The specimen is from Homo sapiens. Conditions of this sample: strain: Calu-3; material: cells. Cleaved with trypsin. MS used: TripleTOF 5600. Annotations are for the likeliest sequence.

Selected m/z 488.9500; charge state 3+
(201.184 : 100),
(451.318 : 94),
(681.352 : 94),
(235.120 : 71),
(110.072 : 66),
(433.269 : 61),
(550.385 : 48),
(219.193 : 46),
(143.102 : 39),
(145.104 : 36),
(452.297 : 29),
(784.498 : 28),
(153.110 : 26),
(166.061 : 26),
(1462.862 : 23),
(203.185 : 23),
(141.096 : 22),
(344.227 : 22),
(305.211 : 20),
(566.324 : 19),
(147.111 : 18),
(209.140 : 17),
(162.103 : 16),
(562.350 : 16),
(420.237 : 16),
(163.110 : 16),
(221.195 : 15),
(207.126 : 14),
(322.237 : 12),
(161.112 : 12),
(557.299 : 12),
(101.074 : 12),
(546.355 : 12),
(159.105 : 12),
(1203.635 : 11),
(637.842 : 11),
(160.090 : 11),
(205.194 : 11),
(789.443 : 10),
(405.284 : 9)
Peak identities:
mz,ion
451.318,y1 +K[+304.2054]
550.385,y2 +V
344.227,y3(2+) +H
784.498,y4 +P
566.324,b2 +[+304.2054]-FN
681.352,b3 +D
110.072,Imm-H
305.211,intact tag
Suggested sequence: [+304.2054]-FNDPHVK[+304.2054]
Match probability: 99%
Modified residues: an iTRAQ 8-plex tag on the N-terminus and an iTRAQ 8-plex tag on K7 | Matched intensity: 34% | Bond coverage: 5 of 6 | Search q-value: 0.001 | Protein's organism: Homo sapiens | Precursor neutral mass: 1463.828 Da